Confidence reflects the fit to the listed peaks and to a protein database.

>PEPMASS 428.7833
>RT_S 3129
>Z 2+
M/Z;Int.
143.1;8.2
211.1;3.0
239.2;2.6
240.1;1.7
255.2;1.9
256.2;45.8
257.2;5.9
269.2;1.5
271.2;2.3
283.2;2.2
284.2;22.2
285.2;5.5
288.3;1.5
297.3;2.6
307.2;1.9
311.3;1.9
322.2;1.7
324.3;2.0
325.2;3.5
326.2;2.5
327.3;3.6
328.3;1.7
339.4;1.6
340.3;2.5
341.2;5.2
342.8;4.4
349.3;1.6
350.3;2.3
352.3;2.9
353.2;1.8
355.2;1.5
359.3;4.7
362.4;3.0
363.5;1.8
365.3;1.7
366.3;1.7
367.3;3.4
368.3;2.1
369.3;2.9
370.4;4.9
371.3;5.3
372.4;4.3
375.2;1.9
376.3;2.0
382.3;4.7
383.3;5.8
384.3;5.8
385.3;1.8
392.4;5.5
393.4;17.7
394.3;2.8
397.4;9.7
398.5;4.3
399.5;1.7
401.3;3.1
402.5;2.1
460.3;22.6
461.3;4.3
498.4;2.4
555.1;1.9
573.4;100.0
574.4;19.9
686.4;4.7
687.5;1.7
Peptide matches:
- [Carbamidomethyl]-LLITAIR | 0.70
Neutral mass: 855.552 Da
Peak assignments: y3 +AIR = 359.3, y4 +T = 460.3, y5 +I = 573.4, y6 +L = 686.4, b2 +[Carbamidomethyl]-LL = 284.2, b3 +I = 397.4, b4 +T = 498.4, y2-17 = 271.2, a1 = 143.1, a2 = 256.2, a3 = 369.3, y4 M+1 = 461.3, y5 M+1 = 574.4, y6 M+1 = 687.5

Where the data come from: Organism: Drosophila melanogaster. Experimental condition: material: brain (adult neurons); genotype: elavGS-driven polyGR (90-100 repeats) with GSTAP tag; treatment: bait: polyGR; extract: tandem affinity purification (GSTAP). Digestion protease: trypsin. Instrument used: LTQ Orbitrap Velos. Fragmentation used: CID. Fragment m/z values are accurate only to about 0.5.